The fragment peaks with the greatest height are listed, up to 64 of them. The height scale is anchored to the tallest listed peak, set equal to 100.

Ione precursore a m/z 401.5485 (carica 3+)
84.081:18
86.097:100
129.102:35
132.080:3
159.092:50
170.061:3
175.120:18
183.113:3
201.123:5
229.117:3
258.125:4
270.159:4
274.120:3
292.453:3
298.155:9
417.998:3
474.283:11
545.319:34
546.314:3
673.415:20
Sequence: LDDWKAWLR (0.99)
PTMs: none
Elemental formula: C57H83N15O14
Theoretical neutral mass: 1201.6244 Da
Error: -0.6 ppm
Matched intensity: 79%
Stretches of unproven order: L1-D2, D3-W4, W7-L8
Identified fragments:
- 84.081: imm(K-NH3)
- 86.097: imm(L/I)
- 159.092: imm(W)
- 175.120: y1
- 201.123: a2
- 229.117: b2
- 258.125: int. AW
- 474.283: y3
- 545.319: y4
- 673.415: y5

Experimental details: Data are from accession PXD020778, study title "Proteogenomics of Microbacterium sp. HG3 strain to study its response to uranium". This sample is of Microbacterium sp. origin. The study examines the proteome of Microbacterium sp. HG3 exposed to 10 µM uranyl nitrate compared with unexposed control cultures. Samples were taken 30 min, 4 h and 24 h after exposure, and spectra were searched against a protein database derived from the strain's complete genome. The sample: strain: HG3. The peptides come from proteins digested with trypsin. MS instrument: Q Exactive HF.